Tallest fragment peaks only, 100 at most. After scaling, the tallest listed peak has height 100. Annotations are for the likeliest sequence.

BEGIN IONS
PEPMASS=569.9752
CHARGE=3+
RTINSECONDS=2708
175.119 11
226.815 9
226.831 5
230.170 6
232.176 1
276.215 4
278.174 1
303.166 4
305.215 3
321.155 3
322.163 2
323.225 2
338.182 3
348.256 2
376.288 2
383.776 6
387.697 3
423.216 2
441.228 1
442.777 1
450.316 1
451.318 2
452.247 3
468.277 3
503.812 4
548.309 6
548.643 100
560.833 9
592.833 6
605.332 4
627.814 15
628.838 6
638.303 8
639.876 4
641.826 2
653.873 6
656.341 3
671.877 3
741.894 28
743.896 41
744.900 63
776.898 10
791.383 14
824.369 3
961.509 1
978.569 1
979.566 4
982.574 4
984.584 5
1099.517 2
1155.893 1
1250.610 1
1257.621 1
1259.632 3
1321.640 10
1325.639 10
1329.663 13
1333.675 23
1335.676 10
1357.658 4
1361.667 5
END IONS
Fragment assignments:
175.119,y1
305.215,whole tag
321.155,y2-NH3
338.182,y2
442.777,b2 2+
452.247,b1
548.643,prec-CH4SO 3+
592.833,b5 2+
628.838,y7 2+
638.303,y4
824.369,y6
Call: [TMTpro]-M[Oxidation]K[TMTpro]GENWYR
Certainty: 90%
PTMs: a TMTpro tag on the N-terminus, oxidation on M1 and a TMTpro tag on K2
Formula: C64[13C]14H120N16[15N]4O20S
Matched intensity: 28%
Backbone bonds with an ion: 6 of 7
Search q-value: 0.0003
Order not fixed by the main ion series: G3-E4

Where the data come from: Enzymatic digestion was performed using trypsin. The measurements were made on Orbitrap Fusion Lumos.